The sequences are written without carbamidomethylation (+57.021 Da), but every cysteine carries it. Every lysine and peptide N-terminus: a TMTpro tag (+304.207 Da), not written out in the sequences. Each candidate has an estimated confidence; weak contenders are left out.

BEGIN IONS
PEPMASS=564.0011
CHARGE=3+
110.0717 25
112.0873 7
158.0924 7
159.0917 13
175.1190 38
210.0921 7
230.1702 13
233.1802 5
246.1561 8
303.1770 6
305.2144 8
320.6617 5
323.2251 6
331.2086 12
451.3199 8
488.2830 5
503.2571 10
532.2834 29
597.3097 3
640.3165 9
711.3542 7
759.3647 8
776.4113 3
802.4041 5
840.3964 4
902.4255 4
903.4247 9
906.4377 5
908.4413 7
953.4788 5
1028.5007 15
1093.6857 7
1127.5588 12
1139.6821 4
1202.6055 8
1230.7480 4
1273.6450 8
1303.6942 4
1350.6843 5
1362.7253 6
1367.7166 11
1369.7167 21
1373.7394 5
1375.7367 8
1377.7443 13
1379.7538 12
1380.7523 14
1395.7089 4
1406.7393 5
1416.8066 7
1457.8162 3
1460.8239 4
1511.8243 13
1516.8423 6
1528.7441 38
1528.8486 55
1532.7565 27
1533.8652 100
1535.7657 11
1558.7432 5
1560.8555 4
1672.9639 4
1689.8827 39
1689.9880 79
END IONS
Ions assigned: 175.1190 (y1 +R); 331.2086 (y3 +GV); 597.3097 (y5 +HE); 711.3542 (y6 +N); 840.3964 (y7 +E); 953.4788 (y8 +I); 1093.6857 (b4); 1230.7480 (b5 +H); 1416.8066 (b7 +EG); 158.0924 (y1-NH3); 1689.9880 (p); 110.0717 (immonium H); 112.0873 (immonium R-NH3); 305.2144 (intact tag)
Putative IDs: {"KIENHEGVR": "90%"}
Molecular formula: C61[13C]14H126N18[15N]4O21 | Mass error: -0.3 ppm | Matched intensity: 25% | Cleavages seen: 8 of 8 | Protein match: Pyruvate kinase (PKM, A0A9F2Q4F9) | Residues: 265-273 | Species: Python bivittatus | Neutral mass: 1688.981 Da | Peptide ends: one end was not made by the enzyme | Order not shown by the fragments: none

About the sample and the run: Source organism: Python bivittatus. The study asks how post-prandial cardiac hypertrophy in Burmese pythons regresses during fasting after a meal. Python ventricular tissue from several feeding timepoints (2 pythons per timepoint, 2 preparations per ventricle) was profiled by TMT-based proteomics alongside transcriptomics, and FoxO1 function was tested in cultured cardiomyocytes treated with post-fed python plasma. Conditions of this sample: material: heart ventricle tissue; mixed: pooled feeding timepoints (TMT multiplex). Digestion: trypsin. Instrument = Q Exactive HF-X. Fragments with a clear isotope pattern were recalculated as singly charged ions.